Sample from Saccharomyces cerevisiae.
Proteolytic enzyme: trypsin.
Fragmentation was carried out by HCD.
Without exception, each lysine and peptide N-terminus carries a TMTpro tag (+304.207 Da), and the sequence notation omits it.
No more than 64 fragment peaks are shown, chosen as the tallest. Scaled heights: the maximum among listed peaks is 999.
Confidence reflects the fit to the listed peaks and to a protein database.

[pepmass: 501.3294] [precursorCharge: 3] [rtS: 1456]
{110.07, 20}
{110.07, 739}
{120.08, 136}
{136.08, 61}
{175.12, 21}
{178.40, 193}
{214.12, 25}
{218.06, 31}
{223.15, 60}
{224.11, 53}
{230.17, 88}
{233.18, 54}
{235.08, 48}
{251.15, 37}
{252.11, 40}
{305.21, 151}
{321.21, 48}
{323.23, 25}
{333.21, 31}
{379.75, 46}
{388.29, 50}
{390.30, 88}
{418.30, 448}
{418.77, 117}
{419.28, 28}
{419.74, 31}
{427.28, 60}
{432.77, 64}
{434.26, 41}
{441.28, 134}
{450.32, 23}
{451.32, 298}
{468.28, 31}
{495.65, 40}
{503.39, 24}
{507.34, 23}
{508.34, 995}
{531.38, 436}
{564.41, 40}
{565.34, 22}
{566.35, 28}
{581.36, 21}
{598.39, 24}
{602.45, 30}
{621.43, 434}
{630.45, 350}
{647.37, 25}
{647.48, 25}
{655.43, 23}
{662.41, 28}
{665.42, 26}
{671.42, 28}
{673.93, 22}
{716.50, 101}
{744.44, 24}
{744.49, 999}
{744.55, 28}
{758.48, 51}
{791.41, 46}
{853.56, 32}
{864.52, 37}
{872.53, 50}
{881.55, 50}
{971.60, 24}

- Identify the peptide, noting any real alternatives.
  IIVNHLGK
Posterior probability: 99%
Other candidates: none found

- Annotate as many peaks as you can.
  110.07 [immonium H]; 214.12 [internal VN]; 223.15 [internal HL-CO]; 224.11 [internal NH-CO]; 251.15 [internal HL]; 252.11 [internal NH]; 305.21 [tag ion]; 379.75 [y(4)++]; 390.30 [a(1)+]; 418.30 [b(1)+]; 432.77 [b(5)-NH3++]; 441.28 [b(5)++]; 451.32 [y(1)+]; 495.65 [parent-NH3+++]; 503.39 [a(2)+]; 508.34 [y(2)+]; 531.38 [b(2)+]; 602.45 [a(3)+]; 621.43 [y(3)+]; 630.45 [b(3)+]; 716.50 [a(4)+]; 744.49 [b(4)+]; 758.48 [y(4)+]; 853.56 [a(5)+]; 864.52 [b(5)-NH3+]; 872.53 [y(5)+]; 881.55 [b(5)+]; 971.60 [y(6)+]